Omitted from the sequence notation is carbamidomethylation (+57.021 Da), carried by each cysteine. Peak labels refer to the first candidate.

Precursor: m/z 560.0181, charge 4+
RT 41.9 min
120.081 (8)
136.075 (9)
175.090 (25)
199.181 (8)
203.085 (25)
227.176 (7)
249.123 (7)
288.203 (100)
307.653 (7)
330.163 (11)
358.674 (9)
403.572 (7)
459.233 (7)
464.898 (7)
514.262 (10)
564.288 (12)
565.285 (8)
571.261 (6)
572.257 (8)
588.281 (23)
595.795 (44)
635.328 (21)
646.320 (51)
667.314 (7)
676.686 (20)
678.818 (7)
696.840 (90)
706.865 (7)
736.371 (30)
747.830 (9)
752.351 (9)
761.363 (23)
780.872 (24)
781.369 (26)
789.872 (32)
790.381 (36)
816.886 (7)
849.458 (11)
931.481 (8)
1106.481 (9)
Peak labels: y2 +LR at 288.203, y9²⁺ at 514.262, y10²⁺ +Y at 595.795, y11²⁺ +T at 646.320, y12²⁺ +T at 696.840, y12³⁺ at 464.898, y13²⁺ +E at 761.363, y14²⁺ +G at 789.872, b2 +MA at 203.085, b6 at 588.281, y13-H2O²⁺ at 752.351, y14-H2O²⁺ at 780.872, y15-NH3²⁺ at 816.886, a2 at 175.090, int SLE at 330.163, immonium Y at 136.075, y14-H2O²⁺ isotope at 781.369, y14²⁺ isotope at 790.381
Proposed peptide: MAASLNAGETTYSLEHASDLR - 0.90
Modifications: none; Calculated monoisotopic mass: 2236.0430 Da; Error: +0.1 ppm; Intensity explained: 72%; From protein: Rabenosyn-5 (RBSN, Q9H1K0); Residues: 299-319; Organism: Homo sapiens; Residues whose order the peaks leave open: M1-A2, A3-N6, S13-D19, L20-R21

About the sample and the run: Source organism: Homo sapiens. Proteolysis: trypsin. Precursor fragmentation: HCD.